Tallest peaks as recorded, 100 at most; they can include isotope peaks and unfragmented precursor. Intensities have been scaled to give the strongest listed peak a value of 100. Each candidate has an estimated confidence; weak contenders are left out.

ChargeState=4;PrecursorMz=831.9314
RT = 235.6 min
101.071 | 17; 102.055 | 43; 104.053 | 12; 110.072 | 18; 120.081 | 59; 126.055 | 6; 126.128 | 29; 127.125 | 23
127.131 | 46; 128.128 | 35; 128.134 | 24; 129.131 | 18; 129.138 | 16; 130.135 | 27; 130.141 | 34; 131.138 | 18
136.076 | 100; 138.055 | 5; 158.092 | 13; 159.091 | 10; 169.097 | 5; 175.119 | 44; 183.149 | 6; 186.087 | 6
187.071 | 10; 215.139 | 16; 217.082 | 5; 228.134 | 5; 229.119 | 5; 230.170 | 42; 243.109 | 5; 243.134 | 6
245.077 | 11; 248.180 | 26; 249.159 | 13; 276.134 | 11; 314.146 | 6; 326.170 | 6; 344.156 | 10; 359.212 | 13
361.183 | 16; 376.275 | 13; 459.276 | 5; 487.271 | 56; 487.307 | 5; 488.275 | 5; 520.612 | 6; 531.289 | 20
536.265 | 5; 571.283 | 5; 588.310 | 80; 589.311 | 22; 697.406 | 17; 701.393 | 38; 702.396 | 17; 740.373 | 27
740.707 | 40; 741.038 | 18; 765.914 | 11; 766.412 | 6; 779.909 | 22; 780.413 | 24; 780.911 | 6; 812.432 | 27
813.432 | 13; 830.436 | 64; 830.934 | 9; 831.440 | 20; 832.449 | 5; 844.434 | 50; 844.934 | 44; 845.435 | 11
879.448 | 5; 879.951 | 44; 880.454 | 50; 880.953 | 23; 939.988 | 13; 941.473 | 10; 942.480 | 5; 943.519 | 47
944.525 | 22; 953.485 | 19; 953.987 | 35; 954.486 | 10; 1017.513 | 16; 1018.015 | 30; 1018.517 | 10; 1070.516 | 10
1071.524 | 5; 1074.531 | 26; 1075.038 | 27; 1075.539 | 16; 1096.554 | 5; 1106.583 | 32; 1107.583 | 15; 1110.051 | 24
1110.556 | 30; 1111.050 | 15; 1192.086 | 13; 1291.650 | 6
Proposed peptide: (+229.16)-EQPLDEEMK(+229.16)EAFQNAYLELGGLGER (confidence 99%)
PTMs: a TMT 6/10/11-plex tag on the N-terminus and a TMT 6/10/11-plex tag on K9
Formula: C140[13C]8H232N34[15N]2O48S
Calculated monoisotopic mass: 3323.6750 Da
Precursor mass error: +6.5 ppm
Matched intensity: 83%
Bonds covered: 19 of 24
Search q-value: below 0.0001
Protein match: Sodium/potassium-transporting ATPase subunit alpha-3 (Atp1a3, Q6PIC6)
Residues: 517-541
Organism: Mus musculus
Stretches of unproven order: P3-L4, M8-K9, L17-E18, G21-L22, G23-E24
Assignments: Imm-Y = 136.076; y(6) = 588.310; Imm-F = 120.081; b(2) = 487.271; b(11)^2 13C = 880.454; b(10)^2 = 844.434; y(9) = 943.519; reporter ion = 127.131; b(11)^2 = 879.951; y(1) = 175.119; b(10)^2 13C = 844.934; Imm-E = 102.055; cleaved tag = 230.170; y(7) = 701.393; b(12)^2 13C = 953.987; reporter ion = 128.128; reporter ion = 130.141; y(10) = 1106.583; b(13)^2 13C = 1018.015; b(15)^2 13C = 1110.556; reporter ion = 126.128; b(14)^2 13C = 1075.038; reporter ion = 130.135; b(5) = 812.432; b(14)^2 = 1074.531; b(9)^2 13C = 780.413; reporter ion = 128.134; b(15)^2 = 1110.051; b(11)^2 13C2 = 880.953; reporter ion = 127.125; y(9) 13C = 944.525; b(9)^2 = 779.909; y(6) 13C = 589.311; y(5) = 531.289; b(12)^2 = 953.485; reporter ion = 131.138; reporter ion = 129.131; b(4) = 697.406; Imm-Q = 101.071; y(7) 13C = 702.396; reporter ion = 129.138; b(14)^2 13C2 = 1075.539; b(13)^2 = 1017.513; y(3) = 361.183; internal LE-CO = 215.139; y(10) 13C = 1107.583; b(15)^2 13C2 = 1111.050; y(1)-NH3 = 158.092; b(1) = 359.212; b(5) 13C = 813.432; Imm-M = 104.053; internal FQ = 276.134; b(10)^2 13C2 = 845.435; internal DE = 245.077; b(12)^2 13C2 = 954.486; y(3)-NH3 = 344.156; internal GE = 187.071; b(6) = 941.473; b(13)^2 13C2 = 1018.517; b(7) = 1070.516; internal LE = 243.134; b(9)^2 13C2 = 780.911; internal NA = 186.087; internal PLD = 326.170; internal QNA = 314.146; y(12) = 1291.650; b(2) 13C = 488.275; internal QN = 243.109; internal LD = 229.119; a(2) = 459.276; y(6)-NH3 = 571.283; internal LGG = 228.134; internal DE-CO = 217.082; b(6) 13C = 942.480; internal K(+229.16)E = 487.307; b(7) 13C = 1071.524

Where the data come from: Source species: Mus musculus. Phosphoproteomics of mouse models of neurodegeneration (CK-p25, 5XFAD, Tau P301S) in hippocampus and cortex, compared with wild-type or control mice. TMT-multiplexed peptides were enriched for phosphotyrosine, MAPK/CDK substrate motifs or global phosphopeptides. Sample conditions: method: TMT labelled, phosphopeptide enrichment, LC-MS/MS. The enzyme used for digestion was trypsin. Which fragmentation method? HCD.